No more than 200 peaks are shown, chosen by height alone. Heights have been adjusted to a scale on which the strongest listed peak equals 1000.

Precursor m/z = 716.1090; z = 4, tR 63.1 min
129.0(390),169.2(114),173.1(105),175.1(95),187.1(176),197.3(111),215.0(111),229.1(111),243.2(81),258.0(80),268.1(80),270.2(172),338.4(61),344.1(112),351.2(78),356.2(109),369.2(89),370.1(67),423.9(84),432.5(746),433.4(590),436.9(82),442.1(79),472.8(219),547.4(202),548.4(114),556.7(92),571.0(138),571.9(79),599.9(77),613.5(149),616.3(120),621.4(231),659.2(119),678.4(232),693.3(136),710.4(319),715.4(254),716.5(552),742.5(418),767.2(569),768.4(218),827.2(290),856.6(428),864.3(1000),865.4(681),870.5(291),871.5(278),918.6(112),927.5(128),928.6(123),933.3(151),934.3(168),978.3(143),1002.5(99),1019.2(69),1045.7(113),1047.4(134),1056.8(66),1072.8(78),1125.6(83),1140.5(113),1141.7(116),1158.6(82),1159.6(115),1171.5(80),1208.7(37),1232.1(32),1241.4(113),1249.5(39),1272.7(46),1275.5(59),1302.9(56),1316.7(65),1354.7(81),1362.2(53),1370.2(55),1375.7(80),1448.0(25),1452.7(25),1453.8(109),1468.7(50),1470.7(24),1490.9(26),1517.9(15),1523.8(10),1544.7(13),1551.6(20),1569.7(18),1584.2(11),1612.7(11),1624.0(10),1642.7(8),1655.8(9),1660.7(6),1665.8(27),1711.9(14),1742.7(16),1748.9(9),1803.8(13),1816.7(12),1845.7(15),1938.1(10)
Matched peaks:
864.3,y(7)
432.5,y(3) or y(7)++
865.4,y(7) isotope
767.2,y(6)
856.6,b(15)++
742.5,b(13)++
710.4,y(5)
621.4,b(11)++
768.4,y(6) isotope
547.4,y(4)
978.3,y(8)
571.0,b(10)++
693.3,y(5)-NH3 or b(19)-H2O+++
616.3,b(5)
1140.5,b(10)
344.1,y(2)-NH3
215.0,a(2)
356.2,b(3)
175.1,y(1)
243.2,b(2)
1354.7,b(12)
1711.9,b(15)
ID: KNIMEKEPAVTIEIDATNPGYDAWR
Est. probability: 0.98
Modifications: none
Calculated monoisotopic mass: 2860.4065 Da
Precursor mass error: +0.1 ppm
Bonds covered: 14 of 24
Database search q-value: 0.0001
Protein's organism: Xenopus laevis

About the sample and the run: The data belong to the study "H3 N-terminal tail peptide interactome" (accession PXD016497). Sample source (organism): Xenopus laevis. The peptides result from digestion with trypsin. Fragmentation: HCD; instrument: Orbitrap Fusion. Expect fragment mass errors of up to 0.5 m/z.